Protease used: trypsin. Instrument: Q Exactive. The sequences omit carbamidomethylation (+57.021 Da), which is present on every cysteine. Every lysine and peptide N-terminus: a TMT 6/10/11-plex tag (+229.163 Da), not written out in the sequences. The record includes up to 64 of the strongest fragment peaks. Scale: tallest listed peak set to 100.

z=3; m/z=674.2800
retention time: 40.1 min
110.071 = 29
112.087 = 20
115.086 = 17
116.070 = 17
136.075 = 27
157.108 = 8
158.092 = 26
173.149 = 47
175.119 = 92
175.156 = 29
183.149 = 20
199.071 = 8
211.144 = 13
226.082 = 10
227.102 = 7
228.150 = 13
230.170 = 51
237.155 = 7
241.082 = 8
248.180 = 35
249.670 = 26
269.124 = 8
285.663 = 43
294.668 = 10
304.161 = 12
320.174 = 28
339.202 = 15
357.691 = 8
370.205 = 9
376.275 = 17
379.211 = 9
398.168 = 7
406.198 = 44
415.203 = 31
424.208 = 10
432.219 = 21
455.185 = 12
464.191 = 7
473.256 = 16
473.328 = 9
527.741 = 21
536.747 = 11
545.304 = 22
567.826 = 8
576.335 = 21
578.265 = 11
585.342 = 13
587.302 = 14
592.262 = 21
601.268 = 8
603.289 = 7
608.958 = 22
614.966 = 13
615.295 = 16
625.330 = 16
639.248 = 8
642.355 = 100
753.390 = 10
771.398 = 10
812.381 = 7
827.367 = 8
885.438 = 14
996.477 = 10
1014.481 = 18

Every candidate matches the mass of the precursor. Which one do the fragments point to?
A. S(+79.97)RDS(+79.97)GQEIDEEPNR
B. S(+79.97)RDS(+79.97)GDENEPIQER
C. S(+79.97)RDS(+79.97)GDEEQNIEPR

Answer B: S(+79.97)RDS(+79.97)GDENEPIQER. Matched b and y ions by option: 1 for A, 8 for B and 3 for C.

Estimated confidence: 99%
Marked peaks: imm R-NH3 112.087, y1-H2O 157.108, y1-NH3 158.092, y1 175.119, b2-H3PO4++ 228.150, intact tag 230.170, b3-H3PO4++ 285.663, y2 304.161, int(PIQ) 339.202, y3 432.219, b6-H3PO4++ 455.185, y4 545.304, y5-NH3 625.330, y5 642.355, y6-H2O 753.390, y6 771.398, y7 885.438, y8-H2O 996.477, y8 1014.481